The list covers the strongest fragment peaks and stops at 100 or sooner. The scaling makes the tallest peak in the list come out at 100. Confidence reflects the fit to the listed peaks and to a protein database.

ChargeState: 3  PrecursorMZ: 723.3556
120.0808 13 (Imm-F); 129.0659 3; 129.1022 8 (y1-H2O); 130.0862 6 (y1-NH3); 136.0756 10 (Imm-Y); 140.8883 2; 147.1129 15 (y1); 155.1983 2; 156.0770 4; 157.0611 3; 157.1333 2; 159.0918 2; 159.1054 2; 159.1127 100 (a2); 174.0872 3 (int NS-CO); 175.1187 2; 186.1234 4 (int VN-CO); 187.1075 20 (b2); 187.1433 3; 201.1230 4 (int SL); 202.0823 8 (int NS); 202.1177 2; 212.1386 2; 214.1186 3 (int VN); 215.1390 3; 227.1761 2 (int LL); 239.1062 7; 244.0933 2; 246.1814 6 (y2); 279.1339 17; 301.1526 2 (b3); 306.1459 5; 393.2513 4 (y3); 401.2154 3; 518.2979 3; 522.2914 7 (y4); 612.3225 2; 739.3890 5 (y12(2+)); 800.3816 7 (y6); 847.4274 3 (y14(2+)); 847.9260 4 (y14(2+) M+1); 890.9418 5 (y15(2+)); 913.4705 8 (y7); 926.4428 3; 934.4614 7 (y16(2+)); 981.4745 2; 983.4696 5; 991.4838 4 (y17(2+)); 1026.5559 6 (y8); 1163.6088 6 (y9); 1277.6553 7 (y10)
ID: SVNSSSESLNHLLYDEFVK
Estimated confidence: firm, 99%
PTMs: none | Error: +0.8 ppm | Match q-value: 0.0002 | Taxon: Homo sapiens

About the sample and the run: Organism(s): Homo sapiens. The sample: strain: SMS-CTR; material: rhabdomyosarcoma cell line; genotype: HRAS Q61K mutant; extract: multiplexed kinase inhibitor bead enrichment. The sample was digested using trypsin. Fragmentation was carried out by HCD, with Q Exactive HF as the instrument.